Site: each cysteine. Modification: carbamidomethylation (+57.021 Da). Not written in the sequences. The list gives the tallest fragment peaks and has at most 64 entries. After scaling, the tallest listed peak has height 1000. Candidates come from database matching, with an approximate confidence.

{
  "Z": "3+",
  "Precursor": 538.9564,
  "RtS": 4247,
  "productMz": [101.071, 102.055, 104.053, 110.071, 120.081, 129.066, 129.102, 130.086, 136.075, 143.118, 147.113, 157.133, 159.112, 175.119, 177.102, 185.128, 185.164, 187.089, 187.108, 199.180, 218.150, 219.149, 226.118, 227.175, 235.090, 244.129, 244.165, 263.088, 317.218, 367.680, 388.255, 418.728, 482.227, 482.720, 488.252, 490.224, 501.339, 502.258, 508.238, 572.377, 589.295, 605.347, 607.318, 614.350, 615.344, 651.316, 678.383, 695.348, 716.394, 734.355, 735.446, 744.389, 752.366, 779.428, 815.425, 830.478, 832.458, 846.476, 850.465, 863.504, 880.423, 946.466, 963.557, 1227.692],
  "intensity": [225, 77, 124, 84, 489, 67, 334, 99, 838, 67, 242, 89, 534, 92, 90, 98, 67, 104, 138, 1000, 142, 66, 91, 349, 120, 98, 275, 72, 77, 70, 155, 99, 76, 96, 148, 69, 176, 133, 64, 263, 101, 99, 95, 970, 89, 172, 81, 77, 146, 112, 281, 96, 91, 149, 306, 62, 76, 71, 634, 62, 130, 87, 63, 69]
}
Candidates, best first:
- KMDLYTQYAIAVAK: 0.98
PTMs: none; Chemical formula: C74H119N17O21S; Calculated monoisotopic mass: 1613.8487 Da; Intensity explained: 37%; Bonds covered: 10 of 13; Precursor neutral mass: 1613.847 Da; Residues whose order the peaks leave open: K1-L4
Fragment matches:
- 101.071: imm. Q
- 104.053: imm. M
- 129.102: y1-H2O
- 130.086: y1-NH3
- 136.075: imm. Y
- 147.113: y1
- 159.112: y3^2+
- 218.150: y2
- 317.218: y3
- 367.680: b6-H2O^2+
- 388.255: y4
- 488.252: b4
- 501.339: y5
- 572.377: y6
- 651.316: b5
- 734.355: b6-H2O
- 735.446: y7
- 752.366: b6
- 846.476: y8-NH3
- 863.504: y8
- 880.423: b7

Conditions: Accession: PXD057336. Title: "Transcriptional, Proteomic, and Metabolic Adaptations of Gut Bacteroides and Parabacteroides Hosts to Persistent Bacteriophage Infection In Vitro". Digestion was done with trypsin. Instrument: Orbitrap Exploris 480, HCD.